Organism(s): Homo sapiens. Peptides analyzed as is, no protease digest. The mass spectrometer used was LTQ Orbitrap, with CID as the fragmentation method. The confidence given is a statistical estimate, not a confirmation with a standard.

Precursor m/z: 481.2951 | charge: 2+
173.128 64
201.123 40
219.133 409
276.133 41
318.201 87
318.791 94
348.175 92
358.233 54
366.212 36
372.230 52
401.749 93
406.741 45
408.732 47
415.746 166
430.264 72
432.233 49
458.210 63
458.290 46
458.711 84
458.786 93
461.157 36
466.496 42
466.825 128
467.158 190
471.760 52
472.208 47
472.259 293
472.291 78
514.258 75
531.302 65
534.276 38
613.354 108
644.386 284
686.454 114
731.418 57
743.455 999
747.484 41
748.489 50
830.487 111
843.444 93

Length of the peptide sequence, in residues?
It contains 8 residues.

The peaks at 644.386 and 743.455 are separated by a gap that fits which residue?
Taking the difference yields 99.069, in agreement with valine (V), residue mass 99.068.

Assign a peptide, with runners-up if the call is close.
1. FQRVLVSL: 0.99

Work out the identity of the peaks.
[(219.133, "y2"), (318.201, "y3"), (686.454, "y6"), (276.133, "b2"), (432.233, "b3"), (531.302, "b4"), (644.386, "b5"), (743.455, "b6"), (372.230, "b6^2+"), (830.487, "b7"), (415.746, "b7^2+"), (201.123, "y2-H2O"), (406.741, "b7-H2O^2+"), (472.291, "precursor-H2O^2+")]

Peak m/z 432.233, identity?
mz=432.233; ion=b3; description=the first 3 residues (FQR), charge 1+

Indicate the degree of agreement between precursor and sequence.
The calculated m/z is 481.2951, so the error is 0.0 ppm.

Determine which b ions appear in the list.
b2, b3, b4, b5, b6 and b7.

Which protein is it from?
Annexin A4 (ANXA4, P09525), residues 148 to 155.